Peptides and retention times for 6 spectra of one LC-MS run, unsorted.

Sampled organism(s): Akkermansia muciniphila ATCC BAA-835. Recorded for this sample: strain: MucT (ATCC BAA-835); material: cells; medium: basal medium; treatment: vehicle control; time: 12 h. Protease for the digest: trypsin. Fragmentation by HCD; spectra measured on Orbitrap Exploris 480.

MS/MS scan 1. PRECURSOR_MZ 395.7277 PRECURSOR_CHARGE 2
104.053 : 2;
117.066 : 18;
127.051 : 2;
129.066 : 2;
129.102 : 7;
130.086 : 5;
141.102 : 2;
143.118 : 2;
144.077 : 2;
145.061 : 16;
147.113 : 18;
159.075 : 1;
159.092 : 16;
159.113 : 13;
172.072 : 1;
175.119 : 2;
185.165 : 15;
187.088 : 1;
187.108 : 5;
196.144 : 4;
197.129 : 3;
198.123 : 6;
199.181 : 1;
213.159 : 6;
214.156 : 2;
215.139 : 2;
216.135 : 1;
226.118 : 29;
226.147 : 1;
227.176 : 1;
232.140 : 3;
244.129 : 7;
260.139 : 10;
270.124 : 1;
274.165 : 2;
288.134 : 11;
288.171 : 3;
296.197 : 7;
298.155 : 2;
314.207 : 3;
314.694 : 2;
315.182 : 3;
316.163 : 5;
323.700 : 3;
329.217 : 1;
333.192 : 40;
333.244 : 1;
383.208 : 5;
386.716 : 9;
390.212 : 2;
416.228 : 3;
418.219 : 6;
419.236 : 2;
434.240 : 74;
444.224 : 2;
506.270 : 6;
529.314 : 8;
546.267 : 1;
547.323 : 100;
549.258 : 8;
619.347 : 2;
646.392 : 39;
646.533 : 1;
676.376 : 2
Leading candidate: GSVITWK, confident, 99%
What each peak is:
| m/z | ion |
|---|---|
| 547.323 | y4+ |
| 434.240 | y3+ |
| 333.192 | y2+ |
| 646.392 | y5+ |
| 226.118 | b3-H2O+ |
| 117.066 | a2+ |
| 147.113 | y1+ |
| 145.061 | b2+ |
| 159.092 | immonium W |
| 185.165 | VI-CO internal |
| 159.113 | SV-CO internal |
| 288.134 | TW internal |
| 260.139 | TW-CO internal |
| 386.716 | p-H2O++ |
| 529.314 | y4-H2O+ |
| 296.197 | VIT-H2O internal |
| 129.102 | y1-H2O+ |
| 244.129 | b3+ |
| 213.159 | VI internal |
| 187.108 | SV internal |
| 130.086 | y1-NH3+ |
| 316.163 | y2-NH3+ |
| 314.207 | VIT internal |
| 323.700 | y5++ |
| 197.129 | IT-H2O internal |
| 416.228 | y3-H2O+ |
| 315.182 | y5-NH3++ |
| 127.051 | b2-H2O+ |
| 274.165 | y4++ |
| 314.694 | y5-H2O++ |
| 215.139 | IT internal |
| 270.124 | TW-H2O internal |
| 216.135 | a3+ |
Elution time: 22.5 minutes

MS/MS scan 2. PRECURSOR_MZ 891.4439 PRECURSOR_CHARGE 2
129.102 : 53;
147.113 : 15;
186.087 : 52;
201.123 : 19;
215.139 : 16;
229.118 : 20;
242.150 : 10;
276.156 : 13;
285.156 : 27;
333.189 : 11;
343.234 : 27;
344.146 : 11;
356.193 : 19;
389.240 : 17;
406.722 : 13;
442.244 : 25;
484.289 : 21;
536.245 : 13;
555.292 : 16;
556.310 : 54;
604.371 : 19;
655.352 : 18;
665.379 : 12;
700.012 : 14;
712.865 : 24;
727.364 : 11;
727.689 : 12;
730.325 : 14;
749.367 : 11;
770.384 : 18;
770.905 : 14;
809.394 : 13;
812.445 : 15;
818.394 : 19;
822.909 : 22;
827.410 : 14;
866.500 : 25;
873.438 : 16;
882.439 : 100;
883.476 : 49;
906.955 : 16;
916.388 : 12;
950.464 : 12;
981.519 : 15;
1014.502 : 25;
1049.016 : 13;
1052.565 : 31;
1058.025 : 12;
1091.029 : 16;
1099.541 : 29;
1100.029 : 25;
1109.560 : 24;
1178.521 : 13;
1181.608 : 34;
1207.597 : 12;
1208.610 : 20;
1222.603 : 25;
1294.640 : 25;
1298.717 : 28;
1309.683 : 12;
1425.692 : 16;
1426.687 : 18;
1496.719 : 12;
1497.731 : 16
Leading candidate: ELDDKEADYVSKLEK, confident, 99%
What each peak is:
| m/z | ion |
|---|---|
| 882.439 | p-H2O++ |
| 129.102 | y1-H2O+ |
| 1181.608 | y10+ |
| 1052.565 | y9+ |
| 866.500 | y7+ |
| 712.865 | y12++ |
| 818.394 | b14++ |
| 604.371 | y5+ |
| 655.352 | y11++ |
| 770.384 | y13++ |
| 389.240 | y3+ |
| 215.139 | a2+ |
| 981.519 | y8+ |
| 147.113 | y1+ |
| 730.325 | b6+ |
| 1178.521 | b10+ |
| 276.156 | y2+ |
| 809.394 | b14-H2O++ |
| 1309.683 | y11+ |
| 916.388 | b8+ |
| 344.146 | LDD internal |
Elution time: 23.3 minutes

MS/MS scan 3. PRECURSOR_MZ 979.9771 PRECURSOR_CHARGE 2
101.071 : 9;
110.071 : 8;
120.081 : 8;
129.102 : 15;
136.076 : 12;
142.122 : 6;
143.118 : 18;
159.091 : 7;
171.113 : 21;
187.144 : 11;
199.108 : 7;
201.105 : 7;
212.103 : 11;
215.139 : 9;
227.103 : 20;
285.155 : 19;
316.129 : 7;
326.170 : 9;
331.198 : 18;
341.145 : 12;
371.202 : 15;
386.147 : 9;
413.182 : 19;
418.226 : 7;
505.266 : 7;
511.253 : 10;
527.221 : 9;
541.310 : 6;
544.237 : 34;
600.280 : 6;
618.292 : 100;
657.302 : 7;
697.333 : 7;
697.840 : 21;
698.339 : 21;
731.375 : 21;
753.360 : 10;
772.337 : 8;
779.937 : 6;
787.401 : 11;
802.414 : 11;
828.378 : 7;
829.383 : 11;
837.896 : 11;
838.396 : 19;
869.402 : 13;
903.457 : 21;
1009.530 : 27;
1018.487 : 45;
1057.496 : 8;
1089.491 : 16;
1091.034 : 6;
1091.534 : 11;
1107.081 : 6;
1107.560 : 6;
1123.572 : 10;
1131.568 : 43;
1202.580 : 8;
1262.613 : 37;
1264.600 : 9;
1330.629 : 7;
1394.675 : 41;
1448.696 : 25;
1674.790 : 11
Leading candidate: AVNPEWMIDTALPCSPSK, confident, 99%
What each peak is:
| m/z | ion |
|---|---|
| 618.292 | y6+ |
| 1018.487 | y10+ |
| 1131.568 | y11+ |
| 1262.613 | y12+ |
| 1448.696 | y13+ |
| 731.375 | y7+ |
| 171.113 | b2+ |
| 903.457 | y9+ |
| 227.103 | PE internal |
| 838.396 | y15++ isotope |
| 413.182 | PEW internal |
| 285.155 | b3+ |
| 331.198 | y3+ |
| 143.118 | a2+ |
| 129.102 | y1-H2O+ |
| 341.145 | NPE internal |
| 802.414 | y8+ |
| 829.383 | y15-NH3++ |
| 1674.790 | y15+ |
| 212.103 | NP internal |
| 837.896 | y15++ |
| 511.253 | b5+ |
| 527.221 | NPEW internal |
| 772.337 | PEWMID internal |
| 418.226 | y4+ |
| 159.091 | immonium W |
| 316.129 | EW internal |
| 199.108 | PE-CO internal |
| 697.333 | b6+ |
| 657.302 | PEWMI internal |
| 828.378 | b7+ |
| 600.280 | y6-H2O+ |
Elution time: 40.4 minutes

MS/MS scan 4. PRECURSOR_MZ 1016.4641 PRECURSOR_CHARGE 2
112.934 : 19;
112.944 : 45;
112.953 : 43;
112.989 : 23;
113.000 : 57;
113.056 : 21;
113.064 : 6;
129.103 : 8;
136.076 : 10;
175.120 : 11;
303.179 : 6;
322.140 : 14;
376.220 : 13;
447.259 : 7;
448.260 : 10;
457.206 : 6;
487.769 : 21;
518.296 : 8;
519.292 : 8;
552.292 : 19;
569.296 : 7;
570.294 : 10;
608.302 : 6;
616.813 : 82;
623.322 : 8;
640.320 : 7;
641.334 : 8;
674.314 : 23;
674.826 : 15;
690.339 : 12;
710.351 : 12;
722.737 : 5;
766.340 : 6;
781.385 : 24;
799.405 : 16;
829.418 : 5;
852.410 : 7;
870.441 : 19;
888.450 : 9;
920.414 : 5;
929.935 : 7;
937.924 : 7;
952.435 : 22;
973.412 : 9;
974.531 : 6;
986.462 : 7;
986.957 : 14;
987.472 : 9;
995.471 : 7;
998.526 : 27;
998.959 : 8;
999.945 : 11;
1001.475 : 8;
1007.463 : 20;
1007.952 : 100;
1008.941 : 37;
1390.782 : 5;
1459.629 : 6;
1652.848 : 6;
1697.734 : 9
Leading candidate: SAYYAEDEEKRQQMAGR, confident, 99%
What each peak is:
| m/z | ion |
|---|---|
| 1007.952 | p-NH3++ |
| 616.813 | y10++ |
| 487.769 | y8++ |
| 1007.463 | p-H2O++ |
| 552.292 | y9++ |
| 322.140 | b3+ |
| 690.339 | y6+ |
| 175.120 | y1+ |
| 136.076 | immonium Y |
| 303.179 | y3+ |
| 974.531 | y8+ |
| 608.302 | y10-NH3++ |
| 829.418 | y7-NH3+ |
| 920.414 | b16-H2O++ |
Elution time: 12.2 minutes

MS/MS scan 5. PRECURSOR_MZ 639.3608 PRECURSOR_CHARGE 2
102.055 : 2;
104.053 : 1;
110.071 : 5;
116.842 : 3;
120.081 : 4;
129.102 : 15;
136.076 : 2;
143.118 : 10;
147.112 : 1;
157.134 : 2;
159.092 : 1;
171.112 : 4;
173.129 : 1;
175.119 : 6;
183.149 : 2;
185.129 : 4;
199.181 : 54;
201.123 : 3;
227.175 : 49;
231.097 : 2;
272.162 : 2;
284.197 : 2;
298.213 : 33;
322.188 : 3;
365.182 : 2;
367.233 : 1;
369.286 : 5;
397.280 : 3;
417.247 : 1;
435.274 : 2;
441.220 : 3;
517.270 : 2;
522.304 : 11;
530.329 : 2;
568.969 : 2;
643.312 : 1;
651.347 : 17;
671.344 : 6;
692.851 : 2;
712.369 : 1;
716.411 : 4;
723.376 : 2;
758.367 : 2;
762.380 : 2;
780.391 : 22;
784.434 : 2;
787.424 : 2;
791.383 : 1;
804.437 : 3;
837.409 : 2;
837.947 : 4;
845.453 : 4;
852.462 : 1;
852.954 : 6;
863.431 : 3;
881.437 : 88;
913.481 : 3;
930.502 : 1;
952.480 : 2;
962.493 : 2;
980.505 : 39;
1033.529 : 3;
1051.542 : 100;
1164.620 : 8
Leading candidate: LLAVTEESLFR, confident, 99%
What each peak is:
| m/z | ion |
|---|---|
| 1051.542 | y9+ |
| 881.437 | y7+ |
| 199.181 | a2+ |
| 227.175 | b2+ |
| 980.505 | y8+ |
| 298.213 | b3+ |
| 780.391 | y6+ |
| 651.347 | y5+ |
| 522.304 | y4+ |
| 143.118 | AV-CO internal |
| 1164.620 | y10+ |
| 175.119 | y1+ |
| 369.286 | a4+ |
| 171.112 | AV internal |
| 185.129 | LA internal |
| 120.081 | immonium F |
| 1033.529 | y9-H2O+ |
| 201.123 | VT internal |
| 322.188 | y2+ |
| 397.280 | b4+ |
| 863.431 | y7-H2O+ |
| 441.220 | y7++ |
| 102.055 | immonium E |
| 284.197 | LAV internal |
| 517.270 | y9-H2O++ |
| 272.162 | AVT internal |
| 435.274 | y3+ |
| 762.380 | y6-H2O+ |
| 157.134 | LA-CO internal |
| 231.097 | TE internal |
| 962.493 | y8-H2O+ |
| 173.129 | VT-CO internal |
Likely also present: RLTNADLEKMVDTSHEWIIER (4+, m/z 639.83): y3+ 417.247, y4+ 530.329, b6+ 671.344, y5+ 716.411, b7+ 784.434, y6+ 845.453
Elution time: 34.9 minutes

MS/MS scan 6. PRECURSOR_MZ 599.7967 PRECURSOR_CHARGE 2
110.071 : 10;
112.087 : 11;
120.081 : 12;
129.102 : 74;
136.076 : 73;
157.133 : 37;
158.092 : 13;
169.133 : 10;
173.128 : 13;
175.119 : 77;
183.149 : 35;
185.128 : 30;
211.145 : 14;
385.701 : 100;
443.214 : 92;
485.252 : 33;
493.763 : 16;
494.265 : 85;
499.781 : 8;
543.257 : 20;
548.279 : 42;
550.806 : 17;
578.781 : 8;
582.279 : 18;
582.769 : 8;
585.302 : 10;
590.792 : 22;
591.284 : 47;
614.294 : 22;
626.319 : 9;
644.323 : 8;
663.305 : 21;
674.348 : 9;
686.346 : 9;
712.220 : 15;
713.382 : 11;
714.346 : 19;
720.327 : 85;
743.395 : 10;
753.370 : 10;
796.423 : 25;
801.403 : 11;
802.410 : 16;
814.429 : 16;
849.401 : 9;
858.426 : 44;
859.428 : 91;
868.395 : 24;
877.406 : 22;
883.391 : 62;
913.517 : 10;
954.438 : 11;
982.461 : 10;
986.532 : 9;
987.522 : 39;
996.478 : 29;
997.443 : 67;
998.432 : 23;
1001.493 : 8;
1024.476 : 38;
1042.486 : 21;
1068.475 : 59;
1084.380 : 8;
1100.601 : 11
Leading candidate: LAEDREYFR, confident, 99%
What each peak is:
| m/z | ion |
|---|---|
| 385.701 | y5++ |
| 443.214 | y6++ |
| 175.119 | y1+ |
| 136.076 | immonium Y |
| 997.443 | y7-NH3+ |
| 1068.475 | y8-NH3+ |
| 591.284 | p-NH3++ |
| 1024.476 | b8+ |
| 157.133 | a2+ |
| 485.252 | y3+ |
| 185.128 | b2+ |
| 996.478 | a8+ |
| 868.395 | y6-NH3+ |
| 877.406 | b7+ |
| 590.792 | p-H2O++ |
| 614.294 | y4+ |
| 543.257 | y8++ |
| 714.346 | b6+ |
| 158.092 | y1-NH3+ |
| 120.081 | immonium F |
| 112.087 | immonium R-NH3 |
| 585.302 | b5+ |
| 753.370 | y5-NH3+ |
| 686.346 | a6+ |
Likely also present: AVKGEDITVYGDGSQTR (3+, m/z 599.30): y5+ 548.279, y6+ 663.305, b7+ 713.382, y7+ 720.327, b8+ 814.429, y8+ 883.391, y9+ 982.461
Elution time: 16.5 minutes